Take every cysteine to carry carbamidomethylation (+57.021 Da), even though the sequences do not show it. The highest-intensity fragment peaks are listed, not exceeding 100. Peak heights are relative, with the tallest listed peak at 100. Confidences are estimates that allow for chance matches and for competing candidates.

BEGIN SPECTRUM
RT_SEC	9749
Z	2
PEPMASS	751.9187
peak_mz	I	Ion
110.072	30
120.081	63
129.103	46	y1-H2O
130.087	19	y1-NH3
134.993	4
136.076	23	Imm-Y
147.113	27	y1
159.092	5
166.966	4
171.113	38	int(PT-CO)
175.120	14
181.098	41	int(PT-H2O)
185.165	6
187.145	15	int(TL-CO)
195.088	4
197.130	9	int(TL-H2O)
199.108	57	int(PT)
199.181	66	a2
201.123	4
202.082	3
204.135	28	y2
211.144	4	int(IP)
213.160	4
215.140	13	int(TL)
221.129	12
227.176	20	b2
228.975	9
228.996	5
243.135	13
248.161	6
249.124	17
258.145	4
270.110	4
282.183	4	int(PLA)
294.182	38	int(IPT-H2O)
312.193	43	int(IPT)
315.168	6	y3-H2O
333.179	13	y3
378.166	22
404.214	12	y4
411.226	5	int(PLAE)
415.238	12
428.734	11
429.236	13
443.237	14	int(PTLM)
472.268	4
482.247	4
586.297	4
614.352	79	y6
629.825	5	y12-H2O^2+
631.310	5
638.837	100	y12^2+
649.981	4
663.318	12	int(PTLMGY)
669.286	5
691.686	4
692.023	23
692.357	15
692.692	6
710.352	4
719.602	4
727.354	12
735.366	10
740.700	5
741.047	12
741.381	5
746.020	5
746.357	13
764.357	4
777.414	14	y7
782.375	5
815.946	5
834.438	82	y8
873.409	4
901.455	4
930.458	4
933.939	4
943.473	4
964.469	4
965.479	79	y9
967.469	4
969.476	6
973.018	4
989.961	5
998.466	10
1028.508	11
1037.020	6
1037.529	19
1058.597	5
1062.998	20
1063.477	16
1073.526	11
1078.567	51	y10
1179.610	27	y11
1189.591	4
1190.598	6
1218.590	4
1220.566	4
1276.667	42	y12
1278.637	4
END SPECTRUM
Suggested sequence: IIPTLMGYPLAEGK (99%)
Molecular formula: C70H115N15O19S
Monoisotopic mass: 1501.8214 Da
Share of listed intensity explained: 64%
Protein match: Carboxylesterase 1D (Ces1d, Q8VCT4)
Measured neutral mass: 1501.823 Da
Order not shown by the fragments: P9-L10

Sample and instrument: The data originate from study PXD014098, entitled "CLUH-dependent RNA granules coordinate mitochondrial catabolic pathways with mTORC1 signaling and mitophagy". Organism of origin: Mus musculus. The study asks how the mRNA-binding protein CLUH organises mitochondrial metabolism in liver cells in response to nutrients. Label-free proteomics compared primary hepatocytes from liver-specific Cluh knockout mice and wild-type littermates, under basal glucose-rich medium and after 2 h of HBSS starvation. The sample: material: primary hepatocytes; genotype: liver-specific Cluh knockout. Proteins were cut into peptides with trypsin. The peptide ions were fragmented by HCD; the mass spectrometer was Q Exactive.